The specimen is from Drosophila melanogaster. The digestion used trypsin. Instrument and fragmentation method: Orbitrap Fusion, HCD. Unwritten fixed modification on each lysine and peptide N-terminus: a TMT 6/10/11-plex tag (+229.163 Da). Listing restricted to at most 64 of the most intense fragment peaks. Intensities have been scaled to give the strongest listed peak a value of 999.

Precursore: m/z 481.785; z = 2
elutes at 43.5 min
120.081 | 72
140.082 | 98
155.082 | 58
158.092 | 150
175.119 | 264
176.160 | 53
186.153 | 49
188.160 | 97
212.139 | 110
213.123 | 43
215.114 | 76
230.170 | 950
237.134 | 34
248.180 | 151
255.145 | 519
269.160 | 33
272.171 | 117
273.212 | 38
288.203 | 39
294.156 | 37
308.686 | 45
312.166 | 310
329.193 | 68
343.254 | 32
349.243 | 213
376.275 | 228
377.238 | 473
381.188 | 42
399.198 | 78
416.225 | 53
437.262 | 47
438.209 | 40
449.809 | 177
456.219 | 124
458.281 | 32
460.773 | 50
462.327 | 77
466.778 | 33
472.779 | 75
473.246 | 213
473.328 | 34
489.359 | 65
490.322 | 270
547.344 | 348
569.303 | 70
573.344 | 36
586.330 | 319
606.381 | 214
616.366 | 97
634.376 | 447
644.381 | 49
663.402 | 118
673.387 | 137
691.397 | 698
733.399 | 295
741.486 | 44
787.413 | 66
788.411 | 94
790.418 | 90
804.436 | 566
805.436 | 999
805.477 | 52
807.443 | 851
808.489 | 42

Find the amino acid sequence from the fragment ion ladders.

The neutral mass of the precursor (m/z 481.785, 2+) is 961.555 Da.

From a start of water plus a proton (19.018), the y ions read from the C-terminal end:
y1 175.119: +156.101 = R
y2 272.171: +97.052 = P
y3 329.193: +57.022 = G
y4 416.225: +87.032 = S
y5 473.246: +57.021 = G
y6 586.330: +113.084 = L/I
Taking the last y ion from MH+ leaves 376.23 = F with the terminal +229.16

Take a proton (1.007) as the start and read the b series from the N-terminus:
b1 377.238: +376.231 = F with the terminal +229.16
b2 490.322: +113.084 = L/I
b3 547.344: +57.022 = G
b4 634.376: +87.032 = S
b5 691.397: +57.021 = G
Gap between the last b ion and the whole peptide (MH+, less water): 253.16 = a mass that would fit P + R

Answer: the peptide is FLGSGPR, with calculated mass 961.555 Da. Caveat: nothing in these steps tells L from I.

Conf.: confident
Explained peaks:
- y1, 175.119
- y2, 272.171
- y3, 329.193
- y4, 416.225
- y5, 473.246
- y6, 586.330
- b1, 377.238
- b2, 490.322
- b3, 547.344
- b4, 634.376
- b5, 691.397
- y1-NH3, 158.092
- y2-NH3, 255.145
- y3-NH3, 312.166
- y4-NH3, 399.198
- y5-NH3, 456.219
- y6-NH3, 569.303
- b4-H2O, 616.366
- b5-H2O, 673.387
- a1, 349.243
- a2, 462.327
- a4, 606.381
- a5, 663.402
- p-H2O^2, 472.779
- int GP, 155.082
- imm. F, 120.081
- cleaved tag, 230.170